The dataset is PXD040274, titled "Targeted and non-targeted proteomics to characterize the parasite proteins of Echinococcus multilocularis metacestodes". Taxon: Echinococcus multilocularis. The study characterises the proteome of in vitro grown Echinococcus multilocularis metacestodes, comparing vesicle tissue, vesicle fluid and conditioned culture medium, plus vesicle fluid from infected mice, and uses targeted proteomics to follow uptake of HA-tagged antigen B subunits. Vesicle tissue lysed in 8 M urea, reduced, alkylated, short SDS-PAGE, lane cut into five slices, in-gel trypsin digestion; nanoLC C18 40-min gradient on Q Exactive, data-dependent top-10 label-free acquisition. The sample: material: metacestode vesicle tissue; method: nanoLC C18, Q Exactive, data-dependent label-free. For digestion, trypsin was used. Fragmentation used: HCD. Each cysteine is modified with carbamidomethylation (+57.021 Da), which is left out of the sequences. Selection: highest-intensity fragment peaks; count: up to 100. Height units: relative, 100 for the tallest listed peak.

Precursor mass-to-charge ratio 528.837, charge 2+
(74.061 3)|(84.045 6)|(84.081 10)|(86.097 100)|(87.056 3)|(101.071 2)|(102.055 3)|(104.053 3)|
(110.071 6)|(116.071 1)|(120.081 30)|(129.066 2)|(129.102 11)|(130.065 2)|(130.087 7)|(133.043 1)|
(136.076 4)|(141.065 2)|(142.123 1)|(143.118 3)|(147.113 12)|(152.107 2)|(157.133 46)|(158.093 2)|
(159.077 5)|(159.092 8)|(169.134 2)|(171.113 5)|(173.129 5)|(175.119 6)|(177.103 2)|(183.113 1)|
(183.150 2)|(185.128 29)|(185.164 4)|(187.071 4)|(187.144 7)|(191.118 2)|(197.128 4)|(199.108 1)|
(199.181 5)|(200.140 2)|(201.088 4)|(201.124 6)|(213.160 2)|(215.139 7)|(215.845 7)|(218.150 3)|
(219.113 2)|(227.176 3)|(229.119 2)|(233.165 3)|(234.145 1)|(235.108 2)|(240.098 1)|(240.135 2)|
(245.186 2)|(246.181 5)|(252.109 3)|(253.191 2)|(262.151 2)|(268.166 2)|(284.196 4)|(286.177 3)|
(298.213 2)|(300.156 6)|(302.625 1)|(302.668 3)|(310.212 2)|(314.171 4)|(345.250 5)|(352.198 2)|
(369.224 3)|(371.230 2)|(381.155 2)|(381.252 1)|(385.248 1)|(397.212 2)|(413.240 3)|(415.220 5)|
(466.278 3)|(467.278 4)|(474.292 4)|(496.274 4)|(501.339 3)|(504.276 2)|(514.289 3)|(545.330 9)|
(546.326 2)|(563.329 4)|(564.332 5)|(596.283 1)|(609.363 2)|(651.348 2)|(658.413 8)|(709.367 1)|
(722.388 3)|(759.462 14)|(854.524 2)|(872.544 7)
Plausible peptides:
1. ALLTLAEVVK - 0.99
Formula: C49H89N11O14 | Theoretical neutral mass: 1055.6590 Da | Share of listed intensity explained: 63% | Taxon: Echinococcus multilocularis | Observed mass: 1055.659 Da | Order not fixed by the main ion series: A1-L2
Peak labels: 74.061 = T immonium, 84.045 = E-H2O immonium, 84.081 = K-NH3 immonium, 86.097 = L/I immonium, 102.055 = E immonium, 129.102 = y1-H2O, 130.087 = y1-NH3, 147.113 = y1, 157.133 = a2, 185.128 = b2, 187.144 = int. LT-CO, 197.128 = int. LT-H2O, 199.181 = int. LL-CO, 201.088 = int. AE, 201.124 = int. EV-CO, 215.139 = int. LT, 227.176 = int. LL, 229.119 = int. EV, 246.181 = y2, 268.166 = int. TLA-H2O, 286.177 = int. TLA, 298.213 = b3, 300.156 = int. AEV, 314.171 = int. LAE, 345.250 = y3, 371.230 = y7-H2O 2+, 381.252 = b4-H2O, 413.240 = int. LAEV, 415.220 = int. TLAE, 474.292 = y4, 545.330 = y5, 658.413 = y6, 759.462 = y7, 872.544 = y8